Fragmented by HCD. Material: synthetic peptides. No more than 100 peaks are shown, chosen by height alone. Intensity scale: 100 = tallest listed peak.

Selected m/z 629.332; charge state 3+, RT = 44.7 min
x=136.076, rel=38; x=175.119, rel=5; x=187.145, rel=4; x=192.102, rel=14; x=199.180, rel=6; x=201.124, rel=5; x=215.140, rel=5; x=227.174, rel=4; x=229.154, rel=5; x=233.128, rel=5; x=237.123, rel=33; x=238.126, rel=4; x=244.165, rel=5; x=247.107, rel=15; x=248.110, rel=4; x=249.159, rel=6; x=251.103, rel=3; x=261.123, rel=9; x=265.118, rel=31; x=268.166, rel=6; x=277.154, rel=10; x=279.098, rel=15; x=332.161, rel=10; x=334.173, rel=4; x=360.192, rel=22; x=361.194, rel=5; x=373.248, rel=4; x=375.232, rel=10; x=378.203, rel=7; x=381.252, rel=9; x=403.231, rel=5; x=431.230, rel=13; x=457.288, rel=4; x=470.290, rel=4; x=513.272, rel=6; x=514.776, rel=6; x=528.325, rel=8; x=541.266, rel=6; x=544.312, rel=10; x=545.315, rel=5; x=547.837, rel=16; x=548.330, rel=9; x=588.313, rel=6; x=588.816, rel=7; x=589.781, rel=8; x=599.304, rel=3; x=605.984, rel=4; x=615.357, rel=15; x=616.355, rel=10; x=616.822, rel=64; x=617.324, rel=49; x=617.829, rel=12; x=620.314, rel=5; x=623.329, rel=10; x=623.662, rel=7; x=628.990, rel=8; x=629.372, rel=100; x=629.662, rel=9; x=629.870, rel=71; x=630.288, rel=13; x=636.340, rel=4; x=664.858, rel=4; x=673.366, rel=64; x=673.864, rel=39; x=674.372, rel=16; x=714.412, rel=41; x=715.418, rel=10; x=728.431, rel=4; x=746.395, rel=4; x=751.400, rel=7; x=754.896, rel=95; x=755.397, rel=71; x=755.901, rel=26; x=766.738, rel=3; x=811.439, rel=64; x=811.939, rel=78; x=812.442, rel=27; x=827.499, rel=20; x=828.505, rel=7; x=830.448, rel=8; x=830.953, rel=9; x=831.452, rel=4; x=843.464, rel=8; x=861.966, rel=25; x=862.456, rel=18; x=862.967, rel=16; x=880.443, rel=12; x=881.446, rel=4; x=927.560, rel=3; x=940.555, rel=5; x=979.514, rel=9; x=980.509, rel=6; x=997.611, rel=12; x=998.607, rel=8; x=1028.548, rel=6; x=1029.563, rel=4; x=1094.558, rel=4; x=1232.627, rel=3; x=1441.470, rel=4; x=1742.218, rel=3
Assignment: YTIYLGFGQDLSAGRPK (firm, 99%)
Calculated monoisotopic mass: 1884.9734 Da; Intensity explained: 60%; Neutral mass: 1884.974 Da; Order not fixed by the main ion series: G8-Q9, D10-L11, G14-R15, P16-K17
Fragment annotation:
* 754.896 = y14 2+
* 811.939 = y15 2+ 13C
* 755.397 = y14 2+ 13C
* 673.366 = y13 2+
* 616.822 = y12 2+
* 811.439 = y15 2+
* 617.324 = y12 2+ 13C
* 673.864 = y13 2+ 13C
* 136.076 = immonium Y
* 237.123 = a2
* 265.118 = b2
* 812.442 = y15 2+ 13C2
* 755.901 = y14 2+ 13C2
* 861.966 = y16 2+
* 360.192 = b3-H2O
* 674.372 = y13 2+ 13C2
* 615.357 = y6
* 247.107 = b2-H2O
* 617.829 = y12 2+ 13C2
* 616.355 = y6 13C
* 277.154 = internal IY
* 623.329 = precursor-H2O 3+
* 843.464 = y8
* 528.325 = y5
* 623.662 = precursor-H2O 3+ 13C
* 378.203 = b3
* 588.816 = y11 2+ 13C
* 514.776 = y10 2+
* 513.272 = a4
* 1028.548 = y10
* 249.159 = internal IY-CO
* 588.313 = y11 2+
* 541.266 = b4
* 361.194 = b3-H2O 13C
* 215.140 = internal TI
* 244.165 = y2
* 201.124 = internal LS
* 457.288 = y4
* 664.858 = y13-NH3 2+
* 334.173 = internal YLG
* 187.145 = internal TI-CO
* 636.340 = b5-H2O
* 248.110 = b2-H2O 13C
* 238.126 = a2 13C
* 1232.627 = y12